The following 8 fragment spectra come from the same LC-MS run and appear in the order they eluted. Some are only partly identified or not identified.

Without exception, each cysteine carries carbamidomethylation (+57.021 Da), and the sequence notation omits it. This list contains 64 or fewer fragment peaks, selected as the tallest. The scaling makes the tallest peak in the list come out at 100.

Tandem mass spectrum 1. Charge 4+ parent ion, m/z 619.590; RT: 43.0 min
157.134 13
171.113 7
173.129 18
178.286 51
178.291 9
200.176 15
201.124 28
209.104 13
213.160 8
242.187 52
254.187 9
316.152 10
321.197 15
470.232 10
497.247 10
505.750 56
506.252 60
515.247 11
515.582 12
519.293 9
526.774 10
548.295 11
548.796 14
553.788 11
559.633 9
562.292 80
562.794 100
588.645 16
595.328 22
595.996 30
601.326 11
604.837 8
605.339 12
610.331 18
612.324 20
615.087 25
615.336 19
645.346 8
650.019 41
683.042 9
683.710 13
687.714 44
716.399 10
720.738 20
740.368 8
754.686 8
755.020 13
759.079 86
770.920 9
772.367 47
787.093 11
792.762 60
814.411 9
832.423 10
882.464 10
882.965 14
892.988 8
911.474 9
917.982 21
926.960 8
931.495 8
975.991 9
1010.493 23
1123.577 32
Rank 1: VTDVLLASHE[Methyl]NTAQIIDARPAAR (less likely); VTDVLLASHENTAQIID[Methyl]ARPAAR (less likely)
The peaks do not settle the modification site.
Assignments for the leading candidate:
157.134 13 n/a
171.113 7 n/a
173.129 18 a(2)
178.286 51 n/a
178.291 9 n/a
200.176 15 n/a
201.124 28 b(2)
209.104 13 n/a
213.160 8 n/a
242.187 52 n/a
254.187 9 n/a
316.152 10 b(3)
321.197 15 y(6) 2+
470.232 10 n/a
497.247 10 n/a
505.750 56 n/a
506.252 60 n/a
515.247 11 n/a
515.582 12 n/a
519.293 9 n/a
526.774 10 n/a
548.295 11 n/a
548.796 14 n/a
553.788 11 n/a
559.633 9 y(15) 3+
562.292 80 n/a
562.794 100 n/a
588.645 16 y(16) 3+
595.328 22 n/a
595.996 30 n/a
601.326 11 n/a
604.837 8 n/a
605.339 12 n/a
610.331 18 n/a
612.324 20 y(17) 3+
615.087 25 precursor-H2O 4+
615.336 19 precursor-NH3 4+
645.346 8 n/a
650.019 41 y(18) 3+
683.042 9 n/a
683.710 13 n/a
687.714 44 y(19) 3+
716.399 10 n/a
720.738 20 y(20) 3+
740.368 8 n/a
754.686 8 n/a
755.020 13 n/a
759.079 86 y(21) 3+
770.920 9 n/a
772.367 47 n/a
787.093 11 n/a
792.762 60 y(22) 3+
814.411 9 n/a
832.423 10 n/a
882.464 10 y(16) 2+
882.965 14 y(16) 2+ isotope
892.988 8 n/a
911.474 9 n/a
917.982 21 b(17) 2+
926.960 8 n/a
931.495 8 n/a
975.991 9 n/a
1010.493 23 n/a
1123.577 32 n/a

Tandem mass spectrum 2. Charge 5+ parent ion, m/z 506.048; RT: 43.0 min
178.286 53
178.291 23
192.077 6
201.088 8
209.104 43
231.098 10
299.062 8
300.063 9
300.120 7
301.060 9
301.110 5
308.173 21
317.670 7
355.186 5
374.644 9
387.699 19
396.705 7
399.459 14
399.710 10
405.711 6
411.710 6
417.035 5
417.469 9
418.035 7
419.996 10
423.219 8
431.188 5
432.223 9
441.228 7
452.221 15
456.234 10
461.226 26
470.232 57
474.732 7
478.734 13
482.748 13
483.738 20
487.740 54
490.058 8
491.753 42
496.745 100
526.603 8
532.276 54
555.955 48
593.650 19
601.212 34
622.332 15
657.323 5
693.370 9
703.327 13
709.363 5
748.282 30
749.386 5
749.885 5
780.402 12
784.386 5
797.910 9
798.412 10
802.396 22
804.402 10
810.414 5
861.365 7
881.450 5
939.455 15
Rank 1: M[Oxidation]VPCD[Dehydrated]FIAPAITHNPLSDHHQK (less likely)
Assignments:
178.286 53 n/a
178.291 23 n/a
192.077 6 n/a
201.088 8 n/a
209.104 43 n/a
231.098 10 n/a
299.062 8 n/a
300.063 9 n/a
300.120 7 n/a
301.060 9 n/a
301.110 5 n/a
308.173 21 n/a
317.670 7 n/a
355.186 5 n/a
374.644 9 n/a
387.699 19 n/a
396.705 7 n/a
399.459 14 n/a
399.710 10 n/a
405.711 6 n/a
411.710 6 n/a
417.035 5 n/a
417.469 9 n/a
418.035 7 n/a
419.996 10 n/a
423.219 8 n/a
431.188 5 n/a
432.223 9 n/a
441.228 7 n/a
452.221 15 n/a
456.234 10 n/a
461.226 26 n/a
470.232 57 n/a
474.732 7 n/a
478.734 13 n/a
482.748 13 n/a
483.738 20 n/a
487.740 54 n/a
490.058 8 n/a
491.753 42 n/a
496.745 100 n/a
526.603 8 n/a
532.276 54 y(14) 3+
555.955 48 y(15) 3+
593.650 19 y(16) 3+
601.212 34 b(5)
622.332 15 n/a
657.323 5 y(11) 2+
693.370 9 n/a
703.327 13 n/a
709.363 5 n/a
748.282 30 b(6)
749.386 5 y(13) 2+
749.885 5 y(13) 2+ isotope
780.402 12 n/a
784.386 5 n/a
797.910 9 y(14) 2+
798.412 10 y(14) 2+ isotope
802.396 22 n/a
804.402 10 n/a
810.414 5 n/a
861.365 7 b(7)
881.450 5 y(16)-NH3 2+
939.455 15 n/a

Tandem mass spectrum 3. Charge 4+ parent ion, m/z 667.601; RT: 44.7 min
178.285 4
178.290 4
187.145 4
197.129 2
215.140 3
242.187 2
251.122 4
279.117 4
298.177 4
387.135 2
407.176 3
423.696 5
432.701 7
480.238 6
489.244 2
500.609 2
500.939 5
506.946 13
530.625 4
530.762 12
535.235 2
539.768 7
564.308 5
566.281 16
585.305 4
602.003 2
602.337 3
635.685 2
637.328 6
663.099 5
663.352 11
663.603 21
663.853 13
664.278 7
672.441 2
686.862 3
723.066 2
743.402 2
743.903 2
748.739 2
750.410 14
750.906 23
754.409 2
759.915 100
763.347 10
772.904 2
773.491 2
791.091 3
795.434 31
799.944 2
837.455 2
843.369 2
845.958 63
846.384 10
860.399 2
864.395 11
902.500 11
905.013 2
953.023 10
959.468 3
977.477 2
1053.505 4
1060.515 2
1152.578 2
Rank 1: MFQQEVTITAPNGLHTRPAAQ[Ammonia-loss]FVK (less likely); MFQQEVTITAPN[Ammonia-loss]GLHTRPAAQFVK (less likely)
The peaks do not settle the modification site.
Assignments for the leading candidate:
178.285 4 n/a
178.290 4 n/a
187.145 4 int. TI-CO
197.129 2 y(3) 2+
215.140 3 int. TI
242.187 2 n/a
251.122 4 a(2)
279.117 4 b(2)
298.177 4 n/a
387.135 2 n/a
407.176 3 b(3)
423.696 5 n/a
432.701 7 n/a
480.238 6 n/a
489.244 2 n/a
500.609 2 n/a
500.939 5 n/a
506.946 13 y(14) 3+
530.625 4 y(15) 3+
530.762 12 n/a
535.235 2 b(4)
539.768 7 n/a
564.308 5 y(16) 3+
566.281 16 n/a
585.305 4 n/a
602.003 2 y(17) 3+
602.337 3 y(17) 3+ isotope
635.685 2 y(18) 3+
637.328 6 n/a
663.099 5 precursor-H2O 4+
663.352 11 precursor-H2O 4+ isotope
663.603 21 precursor-H2O 4+ 2nd isotope
663.853 13 precursor-H2O 4+ 3rd isotope
664.278 7 b(5)
672.441 2 n/a
686.862 3 n/a
723.066 2 n/a
743.402 2 n/a
743.903 2 n/a
748.739 2 n/a
750.410 14 n/a
750.906 23 y(14)-H2O 2+
754.409 2 y(21) 3+
759.915 100 y(14) 2+
763.347 10 b(6)
772.904 2 n/a
773.491 2 n/a
791.091 3 n/a
795.434 31 y(15) 2+
799.944 2 n/a
837.455 2 n/a
843.369 2 n/a
845.958 63 y(16) 2+
846.384 10 b(7)-H2O
860.399 2 n/a
864.395 11 b(7)
902.500 11 y(17) 2+
905.013 2 n/a
953.023 10 y(18) 2+
959.468 3 b(8)-H2O
977.477 2 b(8)
1053.505 4 n/a
1060.515 2 b(9)-H2O
1152.578 2 n/a

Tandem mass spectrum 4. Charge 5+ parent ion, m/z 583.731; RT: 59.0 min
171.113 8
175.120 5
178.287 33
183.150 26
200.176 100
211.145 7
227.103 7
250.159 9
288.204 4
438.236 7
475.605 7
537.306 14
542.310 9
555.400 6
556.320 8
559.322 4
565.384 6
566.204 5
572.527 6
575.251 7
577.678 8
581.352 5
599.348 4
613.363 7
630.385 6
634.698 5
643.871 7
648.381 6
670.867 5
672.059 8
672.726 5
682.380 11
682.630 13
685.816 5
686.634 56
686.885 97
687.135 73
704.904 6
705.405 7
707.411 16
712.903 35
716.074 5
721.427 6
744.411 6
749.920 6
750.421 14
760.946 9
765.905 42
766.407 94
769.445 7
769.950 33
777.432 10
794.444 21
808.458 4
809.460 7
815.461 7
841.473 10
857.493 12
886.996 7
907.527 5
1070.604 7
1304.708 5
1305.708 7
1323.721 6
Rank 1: VADLFEARRPKEPAILAEISGIVSFGK at M+1 (about even)
Assignments:
171.113 8 b(2)
175.120 5 n/a
178.287 33 n/a
183.150 26 n/a
200.176 100 n/a
211.145 7 n/a
227.103 7 n/a
250.159 9 n/a
288.204 4 n/a
438.236 7 y(4)
475.605 7 n/a
537.306 14 y(5)
542.310 9 n/a
555.400 6 n/a
556.320 8 n/a
559.322 4 n/a
565.384 6 n/a
566.204 5 n/a
572.527 6 n/a
575.251 7 n/a
577.678 8 n/a
581.352 5 n/a
599.348 4 n/a
613.363 7 n/a
630.385 6 n/a
634.698 5 n/a
643.871 7 n/a
648.381 6 n/a
670.867 5 n/a
672.059 8 n/a
672.726 5 n/a
682.380 11 n/a
682.630 13 n/a
685.816 5 n/a
686.634 56 n/a
686.885 97 n/a
687.135 73 n/a
704.904 6 n/a
705.405 7 n/a
707.411 16 y(7)
712.903 35 n/a
716.074 5 n/a
721.427 6 n/a
744.411 6 n/a
749.920 6 n/a
750.421 14 n/a
760.946 9 n/a
765.905 42 n/a
766.407 94 n/a
769.445 7 n/a
769.950 33 n/a
777.432 10 n/a
794.444 21 y(8)
808.458 4 n/a
809.460 7 n/a
815.461 7 n/a
841.473 10 n/a
857.493 12 n/a
886.996 7 n/a
907.527 5 y(9)
1070.604 7 n/a
1304.708 5 n/a
1305.708 7 n/a
1323.721 6 n/a

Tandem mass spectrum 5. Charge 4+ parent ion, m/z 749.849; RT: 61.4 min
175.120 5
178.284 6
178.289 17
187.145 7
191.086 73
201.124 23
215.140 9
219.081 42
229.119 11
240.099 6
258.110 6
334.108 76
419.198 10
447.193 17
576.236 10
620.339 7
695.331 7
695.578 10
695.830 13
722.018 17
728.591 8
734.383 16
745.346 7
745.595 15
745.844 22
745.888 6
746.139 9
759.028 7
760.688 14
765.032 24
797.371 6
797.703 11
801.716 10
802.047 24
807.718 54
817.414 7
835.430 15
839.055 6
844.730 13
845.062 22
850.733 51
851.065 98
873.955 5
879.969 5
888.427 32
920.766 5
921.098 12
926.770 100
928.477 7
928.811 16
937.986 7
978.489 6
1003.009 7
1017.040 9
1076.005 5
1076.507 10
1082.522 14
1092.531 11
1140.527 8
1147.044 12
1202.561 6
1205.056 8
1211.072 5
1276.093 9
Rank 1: SMDLEQECEQLRE[Methyl]ELNE[Methyl]TNSETKR (less likely); SMDLEQECEQLREE[Methyl]LNE[Methyl]TNSETKR (less likely); SMDLEQECEQLR[Methyl]EELNE[Methyl]TNSETKR (less likely)
The peaks do not settle the modification site.
Assignments for the leading candidate:
175.120 5 y(1)
178.284 6 n/a
178.289 17 n/a
187.145 7 n/a
191.086 73 a(2)
201.124 23 int. DL-CO
215.140 9 n/a
219.081 42 b(2)
229.119 11 int. DL
240.099 6 int. EQ-H2O
258.110 6 int. EQ
334.108 76 b(3)
419.198 10 a(4)
447.193 17 b(4)
576.236 10 b(5)
620.339 7 y(5)
695.331 7 y(22) 4+
695.578 10 y(22) 4+ isotope
695.830 13 y(22) 4+ 2nd isotope
722.018 17 y(17) 3+
728.591 8 n/a
734.383 16 y(6)
745.346 7 precursor-H2O 4+
745.595 15 precursor-NH3 4+
745.844 22 precursor-NH3 4+ isotope
745.888 6 n/a
746.139 9 n/a
759.028 7 n/a
760.688 14 n/a
765.032 24 y(18) 3+
797.371 6 n/a
797.703 11 n/a
801.716 10 n/a
802.047 24 n/a
807.718 54 y(19) 3+
817.414 7 y(13) 2+
835.430 15 y(7)
839.055 6 n/a
844.730 13 n/a
845.062 22 n/a
850.733 51 y(20) 3+
851.065 98 y(20) 3+ isotope
873.955 5 y(14) 2+
879.969 5 n/a
888.427 32 y(21) 3+
920.766 5 n/a
921.098 12 n/a
926.770 100 y(22) 3+
928.477 7 n/a
928.811 16 n/a
937.986 7 y(15) 2+
978.489 6 y(8)
1003.009 7 n/a
1017.040 9 n/a
1076.005 5 n/a
1076.507 10 n/a
1082.522 14 y(17) 2+
1092.531 11 y(9)
1140.527 8 n/a
1147.044 12 y(18) 2+
1202.561 6 y(19)-NH3 2+
1205.056 8 n/a
1211.072 5 y(19) 2+
1276.093 9 n/a

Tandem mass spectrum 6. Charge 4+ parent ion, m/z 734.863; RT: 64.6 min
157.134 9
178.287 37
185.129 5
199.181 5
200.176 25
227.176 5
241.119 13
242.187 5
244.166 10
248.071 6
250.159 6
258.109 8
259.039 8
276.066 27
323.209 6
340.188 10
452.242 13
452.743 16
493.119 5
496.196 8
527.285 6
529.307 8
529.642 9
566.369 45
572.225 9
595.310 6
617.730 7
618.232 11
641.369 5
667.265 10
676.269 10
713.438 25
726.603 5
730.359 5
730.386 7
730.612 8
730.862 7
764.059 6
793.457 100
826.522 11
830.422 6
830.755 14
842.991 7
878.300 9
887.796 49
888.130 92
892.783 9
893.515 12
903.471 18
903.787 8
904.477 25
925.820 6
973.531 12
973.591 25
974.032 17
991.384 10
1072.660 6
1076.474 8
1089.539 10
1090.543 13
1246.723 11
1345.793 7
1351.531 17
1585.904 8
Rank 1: DCGCKPCICTVPE[Methyl]VSSVFIFPPKPK (highly likely)
Modifications: methylation on E13; Residues whose order the peaks leave open: D1-C2, G3-C4, K5-C7, P12-E13, P21-K23, P24-K25
Assignments:
157.134 9 n/a
178.287 37 n/a
185.129 5 n/a
199.181 5 n/a
200.176 25 n/a
227.176 5 n/a
241.119 13 int. PE[Methyl]
242.187 5 n/a
244.166 10 y(2)
248.071 6 a(2)
250.159 6 n/a
258.109 8 n/a
259.039 8 n/a
276.066 27 b(2)
323.209 6 int. PPK
340.188 10 int. VPE[Methyl]
452.242 13 n/a
452.743 16 n/a
493.119 5 b(4)
496.196 8 b(8) 2+
527.285 6 n/a
529.307 8 y(14) 3+
529.642 9 y(14) 3+ isotope
566.369 45 y(5)
572.225 9 n/a
595.310 6 n/a
617.730 7 b(10)-H2O 2+
618.232 11 n/a
641.369 5 n/a
667.265 10 b(11)-H2O 2+
676.269 10 b(11) 2+
713.438 25 y(6)
726.603 5 n/a
730.359 5 precursor-H2O 4+
730.386 7 n/a
730.612 8 precursor-NH3 4+
730.862 7 precursor-NH3 4+ isotope
764.059 6 n/a
793.457 100 y(14) 2+
826.522 11 y(7)
830.422 6 n/a
830.755 14 n/a
842.991 7 y(15) 2+
878.300 9 b(7)
887.796 49 y(23) 3+
888.130 92 y(23) 3+ isotope
892.783 9 n/a
893.515 12 y(16) 2+
903.471 18 n/a
903.787 8 n/a
904.477 25 n/a
925.820 6 n/a
973.531 12 y(17) 2+
973.591 25 y(8)
974.032 17 y(17) 2+ isotope
991.384 10 b(8)
1072.660 6 y(9)
1076.474 8 n/a
1089.539 10 n/a
1090.543 13 n/a
1246.723 11 y(11)
1345.793 7 y(12)
1351.531 17 b(11)
1585.904 8 y(14)

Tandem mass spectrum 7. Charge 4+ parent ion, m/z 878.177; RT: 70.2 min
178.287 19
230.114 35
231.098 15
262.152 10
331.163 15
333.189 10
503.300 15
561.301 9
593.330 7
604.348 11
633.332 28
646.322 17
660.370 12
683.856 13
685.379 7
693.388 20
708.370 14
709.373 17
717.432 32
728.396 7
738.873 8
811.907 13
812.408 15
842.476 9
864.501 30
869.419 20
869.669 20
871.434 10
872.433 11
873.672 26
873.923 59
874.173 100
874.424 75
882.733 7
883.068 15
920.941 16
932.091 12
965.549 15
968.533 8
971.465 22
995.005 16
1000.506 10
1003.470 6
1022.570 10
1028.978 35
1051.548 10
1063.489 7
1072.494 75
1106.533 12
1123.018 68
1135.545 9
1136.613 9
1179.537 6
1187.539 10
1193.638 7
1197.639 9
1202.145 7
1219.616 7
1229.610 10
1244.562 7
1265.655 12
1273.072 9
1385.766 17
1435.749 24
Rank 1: KNFITLFTGNETSDTW[Dioxidation]FNAAIAM[Oxidation]NKPWSEK (highly likely)
Modifications: dioxidation on W16 and oxidation on M23; Residues whose order the peaks leave open: K1-I4, F17-A20, A22-K25, P26-K30
Assignments:
178.287 19 n/a
230.114 35 n/a
231.098 15 int. ET
262.152 10 n/a
331.163 15 n/a
333.189 10 n/a
503.300 15 b(4)
561.301 9 n/a
593.330 7 n/a
604.348 11 b(5)
633.332 28 b(11) 2+
646.322 17 y(5)
660.370 12 n/a
683.856 13 b(12) 2+
685.379 7 n/a
693.388 20 n/a
708.370 14 n/a
709.373 17 n/a
717.432 32 b(6)
728.396 7 n/a
738.873 8 n/a
811.907 13 y(14) 2+
812.408 15 y(14) 2+ isotope
842.476 9 n/a
864.501 30 b(7)
869.419 20 n/a
869.669 20 n/a
871.434 10 y(7)-NH3
872.433 11 y(7)-NH3 isotope
873.672 26 precursor-H2O 4+
873.923 59 precursor-NH3 4+
874.173 100 precursor-NH3 4+ isotope
874.424 75 precursor-NH3 4+ 2nd isotope
882.733 7 y(23) 3+
883.068 15 y(23) 3+ isotope
920.941 16 y(15) 2+
932.091 12 n/a
965.549 15 b(8)
968.533 8 n/a
971.465 22 y(16) 2+
995.005 16 n/a
1000.506 10 n/a
1003.470 6 n/a
1022.570 10 b(9)
1028.978 35 y(17) 2+
1051.548 10 n/a
1063.489 7 y(18)-H2O 2+
1072.494 75 y(18) 2+
1106.533 12 y(9)
1123.018 68 y(19) 2+
1135.545 9 n/a
1136.613 9 b(10)
1179.537 6 n/a
1187.539 10 y(20) 2+
1193.638 7 n/a
1197.639 9 n/a
1202.145 7 n/a
1219.616 7 y(10)
1229.610 10 n/a
1244.562 7 y(21) 2+
1265.655 12 b(11)
1273.072 9 y(22) 2+
1385.766 17 n/a
1435.749 24 n/a

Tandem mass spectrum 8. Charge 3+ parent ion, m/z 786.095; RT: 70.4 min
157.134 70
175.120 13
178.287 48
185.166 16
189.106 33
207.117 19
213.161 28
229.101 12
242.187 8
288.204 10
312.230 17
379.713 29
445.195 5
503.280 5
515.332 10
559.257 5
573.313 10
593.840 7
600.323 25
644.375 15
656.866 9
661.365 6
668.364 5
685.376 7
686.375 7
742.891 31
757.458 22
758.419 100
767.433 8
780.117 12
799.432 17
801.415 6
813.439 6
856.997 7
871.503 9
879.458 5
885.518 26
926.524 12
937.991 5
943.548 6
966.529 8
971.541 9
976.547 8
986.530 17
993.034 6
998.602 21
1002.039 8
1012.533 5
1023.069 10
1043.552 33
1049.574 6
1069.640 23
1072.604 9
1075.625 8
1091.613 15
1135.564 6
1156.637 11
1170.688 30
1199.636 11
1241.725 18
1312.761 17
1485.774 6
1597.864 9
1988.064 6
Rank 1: VRMVSGQVVSGVVDADGNILIN[Deamidated]L (less likely); VRMVSGQVVSGVVDADGN[Deamidated]ILINL (less likely); VRMVSGQVVSGVVDADGNILINL at M+1 (less likely)
The extra dalton could be deamidation or an isotope peak.
Assignments for the leading candidate:
157.134 70 n/a
175.120 13 n/a
178.287 48 n/a
185.166 16 n/a
189.106 33 n/a
207.117 19 n/a
213.161 28 n/a
229.101 12 n/a
242.187 8 n/a
288.204 10 n/a
312.230 17 n/a
379.713 29 n/a
445.195 5 n/a
503.280 5 n/a
515.332 10 n/a
559.257 5 n/a
573.313 10 b(5)
593.840 7 n/a
600.323 25 b(12) 2+
644.375 15 n/a
656.866 9 n/a
661.365 6 n/a
668.364 5 n/a
685.376 7 n/a
686.375 7 n/a
742.891 31 b(15) 2+
757.458 22 n/a
758.419 100 n/a
767.433 8 n/a
780.117 12 n/a
799.432 17 n/a
801.415 6 n/a
813.439 6 n/a
856.997 7 n/a
871.503 9 n/a
879.458 5 n/a
885.518 26 n/a
926.524 12 n/a
937.991 5 n/a
943.548 6 n/a
966.529 8 n/a
971.541 9 n/a
976.547 8 n/a
986.530 17 n/a
993.034 6 n/a
998.602 21 n/a
1002.039 8 n/a
1012.533 5 n/a
1023.069 10 n/a
1043.552 33 b(10)
1049.574 6 n/a
1069.640 23 n/a
1072.604 9 n/a
1075.625 8 n/a
1091.613 15 n/a
1135.564 6 n/a
1156.637 11 n/a
1170.688 30 n/a
1199.636 11 b(12)
1241.725 18 n/a
1312.761 17 n/a
1485.774 6 n/a
1597.864 9 n/a
1988.064 6 n/a

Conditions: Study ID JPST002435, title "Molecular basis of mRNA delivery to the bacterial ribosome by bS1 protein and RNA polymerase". The sample comes from Escherichia coli. Whole-cell cross-linking of E. coli, RpoB pull-down, digestion, peptide size-exclusion chromatography fractionation; LC-MS/MS on Orbitrap Fusion Lumos. Recorded for this sample: fraction: peptide SEC fraction 7. Protease used: trypsin. Mass spectrometer: Orbitrap Fusion Lumos. Fragmentation method: HCD.